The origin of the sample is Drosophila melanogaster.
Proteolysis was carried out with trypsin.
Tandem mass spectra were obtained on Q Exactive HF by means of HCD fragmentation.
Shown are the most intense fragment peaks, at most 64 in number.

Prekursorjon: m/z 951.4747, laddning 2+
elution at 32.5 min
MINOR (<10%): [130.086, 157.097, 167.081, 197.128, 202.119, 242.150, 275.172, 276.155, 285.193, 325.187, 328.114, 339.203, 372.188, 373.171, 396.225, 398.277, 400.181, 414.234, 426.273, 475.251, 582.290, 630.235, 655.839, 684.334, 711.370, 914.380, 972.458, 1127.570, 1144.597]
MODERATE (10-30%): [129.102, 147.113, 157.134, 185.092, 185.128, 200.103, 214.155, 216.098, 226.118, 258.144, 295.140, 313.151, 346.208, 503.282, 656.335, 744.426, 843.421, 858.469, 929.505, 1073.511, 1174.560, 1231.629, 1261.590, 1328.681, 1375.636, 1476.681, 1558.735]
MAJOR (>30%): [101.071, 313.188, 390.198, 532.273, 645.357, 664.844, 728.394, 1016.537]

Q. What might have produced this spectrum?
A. IAQITNSTTEDPQINEK
Reliability: 99%

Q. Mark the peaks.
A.
Imm-Q 101.071
y1-H2O+ 129.102
y1-NH3+ 130.086
y1+ 147.113
a2+ 157.134
b2+ 185.128
int(AQ) 200.103
int(QI-CO) 214.155
int(TN) 216.098
int(PQ) 226.118
int(QI) 242.150
y2-H2O+ 258.144
y2+ 276.155
a3+ 285.193
b3+ 313.188
int(PQI) 339.203
y3-H2O+ 372.188
y3-NH3+ 373.171
y3+ 390.198
a4+ 398.277
int(AQIT) 414.234
b4+ 426.273
y4+ 503.282
int(PQINE) 582.290
b7-NH3+ 711.370
b7+ 728.394
y7+ 843.421
y8+ 972.458
y9+ 1073.511
b11+ 1174.560
y11+ 1261.590
y12+ 1375.636
y13+ 1476.681

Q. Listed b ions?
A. b2, b3, b4, b7 and b11.